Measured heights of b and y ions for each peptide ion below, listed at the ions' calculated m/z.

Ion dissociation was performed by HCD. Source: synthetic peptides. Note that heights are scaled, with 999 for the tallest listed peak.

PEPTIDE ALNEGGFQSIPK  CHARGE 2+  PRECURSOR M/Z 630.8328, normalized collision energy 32
147.113	103	y1
185.128	317	b2
244.166	999	y2
299.171	165	b3
357.250	58	y3
428.214	53	b4
444.282	109	y4
538.772	8	y10++
542.257	9	b6
572.340	52	y5
595.314	7	y11++
689.325	13	b7
719.409	49	y6
776.430	148	y7
817.384	21	b8
833.452	582	y8
904.416	6	b9
962.494	217	y9
1076.537	300	y10

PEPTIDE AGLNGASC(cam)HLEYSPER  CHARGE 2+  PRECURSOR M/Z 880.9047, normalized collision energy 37
129.066	43	b2
175.119	618	y1
242.150	125	b3
401.214	553	y3
488.246	674	y4
515.751	121	y8++
595.767	86	y9++
651.310	803	y5
703.312	182	y12++
760.333	124	y13++
780.352	959	y6
893.436	999	y7
1030.495	845	y8
1110.500	131	b11
1190.526	468	y9
1277.558	674	y10
1348.595	287	y11
1405.616	522	y12
1519.659	231	y13

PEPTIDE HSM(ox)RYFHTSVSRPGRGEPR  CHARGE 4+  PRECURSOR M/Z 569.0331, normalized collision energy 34
175.119	167	y1
225.098	105	b2
272.172	999	y2
384.709	50	y7++
419.687	23	b6++
433.569	29	y12+++
458.236	36	y4
479.255	68	y13+++
488.216	96	b7++
582.633	38	y15+++
599.326	188	y11++
605.966	21	b15+++
649.850	264	y12++
667.987	257	b17+++
700.338	32	b18+++
712.689	181	y18+++
718.379	81	y13++
753.357	21	b12++
768.411	30	y7
838.366	31	b6

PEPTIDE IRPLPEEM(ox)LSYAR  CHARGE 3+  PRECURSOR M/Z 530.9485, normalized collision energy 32
175.119	269	y1
246.156	121	y2
270.192	187	b2
289.195	121	b5++
353.716	30	b6++
367.245	25	b3
378.689	59	y6++
409.219	286	y3
418.237	100	b7++
480.329	765	b4
491.755	123	b8++
496.251	999	y4
556.258	109	y9++
609.336	660	y5
661.326	53	y11++
706.425	419	b6
756.371	176	y6
835.467	373	b7
885.413	108	y7
982.503	160	b8
1014.456	42	y8
1111.509	24	y9

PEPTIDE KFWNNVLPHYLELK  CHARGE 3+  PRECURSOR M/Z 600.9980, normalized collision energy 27
147.113	461	y1
260.197	460	y2
276.171	87	b2
345.672	104	b5++
395.206	216	b6++
450.253	600	y7++
506.795	69	y8++
568.804	259	b9++
576.293	83	b4
650.335	207	b10++
665.387	91	y5
690.336	293	b5
763.412	347	y12++
771.399	537	b12++
789.404	485	b6
802.446	96	y6
827.941	90	b13++
836.946	320	y13++
899.499	999	y7
902.488	277	b7
1012.583	234	y8

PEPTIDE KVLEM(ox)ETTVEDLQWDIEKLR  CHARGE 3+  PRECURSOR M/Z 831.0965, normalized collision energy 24
175.119	337	y1
228.171	166	b2
288.203	231	y2
329.716	81	y5++
341.255	107	b3
416.298	240	y3
470.297	171	b4
474.739	95	b8++
480.269	338	y7++
544.298	217	y8++
545.341	218	y4
588.794	72	b10++
600.840	406	y9++
646.308	465	b11++
658.425	126	y5
702.850	162	b12++
722.875	186	y11++
746.375	119	b6
766.879	124	b13++
773.452	655	y6
822.933	264	y13++
859.919	97	b14++
873.457	131	y14++
937.978	129	y15++
948.471	303	b8
959.531	999	y7
1011.496	262	y16++
1047.539	155	b9
1076.017	216	y17++
1087.589	376	y8
1132.559	717	y18++
1182.094	211	y19++
1291.609	228	b11

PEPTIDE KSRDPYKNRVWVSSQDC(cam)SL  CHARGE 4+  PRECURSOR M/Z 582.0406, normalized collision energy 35
132.102	792	y1
219.134	639	y2
244.135	126	b4++
372.235	35	b3
374.193	43	b6++
379.165	29	y3
438.240	47	b7++
477.593	55	b11+++
487.262	999	b4
495.262	32	b8++
510.616	201	b12+++
539.627	303	b13+++
568.637	311	b14+++
573.312	150	b9++
611.324	147	b15+++
622.847	132	b10++
649.666	370	b16+++
703.009	40	b17+++
715.886	287	b11++
747.378	68	b6
765.420	550	b12++
808.936	255	b13++
852.452	237	b14++
916.482	161	b15++
973.995	434	b16++

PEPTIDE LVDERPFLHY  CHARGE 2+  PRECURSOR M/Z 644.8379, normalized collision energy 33
182.081	121	y1
213.160	82	b2
319.140	507	y2
328.187	25	b3
416.727	18	y6++
429.229	23	b7++
432.224	105	y3
457.229	19	b4
481.248	194	y7++
485.771	19	b8++
538.762	37	y8++
554.301	141	b9++
579.293	10	y4
588.296	67	y9++
613.330	128	b5
676.345	75	y5
832.446	37	y6
857.452	264	b7
961.489	116	y7
970.536	999	b8
1076.516	323	y8
1107.595	34	b9
1175.584	89	y9

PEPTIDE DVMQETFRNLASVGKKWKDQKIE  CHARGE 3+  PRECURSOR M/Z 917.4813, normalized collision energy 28
148.060	232	y1
215.103	392	b2
261.145	368	y2
389.239	245	y3
517.298	505	y4
561.256	262	b9++
630.359	130	y10++
632.325	263	y5
723.409	174	y12++
760.420	165	y6
902.972	838	b16++
946.499	419	y7
1060.059	195	b18++
1074.594	497	y8
1074.600	497	y18++
1117.573	999	b19++
1139.121	228	y19++
1181.602	353	b20++
1245.650	236	b21++

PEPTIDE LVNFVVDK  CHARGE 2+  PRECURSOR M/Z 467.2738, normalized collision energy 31
147.113	183	y1
213.160	304	b2
262.140	100	y2
327.203	60	b3
361.198	270	y6++
460.277	186	y4
607.345	133	y5
721.388	999	y6
820.456	265	y7

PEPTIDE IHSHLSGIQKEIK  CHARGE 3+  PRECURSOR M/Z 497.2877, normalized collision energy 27
147.113	264	y1
251.150	330	b2
260.197	304	y2
338.182	222	b3
423.235	56	b8++
451.769	103	y8++
475.241	234	b4
487.264	50	b9++
508.311	52	y9++
517.334	68	y4
576.840	67	y10++
588.325	84	b5
615.833	333	b11++
620.356	999	y11++
645.393	71	y5
672.375	75	b12++
688.886	373	y12++
732.379	49	b7
815.499	110	y7
845.463	46	b8
902.531	163	y8
973.521	51	b9
1015.615	93	y9

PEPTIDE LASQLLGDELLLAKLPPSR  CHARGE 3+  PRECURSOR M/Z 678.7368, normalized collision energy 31
175.119	36	y1
185.128	329	b2
228.632	7	y4++
272.160	67	b3
349.221	10	y6++
359.204	37	y3
384.740	11	y7++
400.219	179	b4
441.282	36	y8++
456.257	815	y4
497.824	35	y9++
513.303	143	b5
554.366	36	y10++
569.341	245	y5
618.887	79	y11++
626.387	35	b6
676.401	88	y12++
683.409	8	b7
697.436	184	y6
704.912	999	y13++
761.454	941	y14++
768.473	277	y7
817.996	643	y15++
881.557	215	y8
882.025	91	y16++
925.541	312	y17++
927.478	17	b9
961.060	82	y18++
994.641	102	y9
1040.562	20	b10
1107.725	23	y10
1153.646	19	b11
1236.767	16	y11
1351.794	11	y12
1408.816	48	y13
1521.900	24	y14

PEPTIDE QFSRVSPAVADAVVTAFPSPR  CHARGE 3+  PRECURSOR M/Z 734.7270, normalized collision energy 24
175.119	91	y1
456.257	451	y4
486.767	184	b9++
522.285	55	b10++
579.799	412	b11++
580.309	152	y11++
603.325	539	y5
615.317	999	b12++
615.828	424	y12++
618.336	49	b5
664.852	473	b13++
665.362	238	y13++
674.362	379	y6
705.368	119	b6
714.386	272	b14++
764.910	148	b15++
775.410	643	y7
800.428	59	b16++
873.458	78	b8
873.962	114	b17++
874.478	579	y8
972.526	125	b9
973.547	115	y9
1159.611	66	y11
1229.627	89	b12
1230.648	60	y12
1328.696	67	b13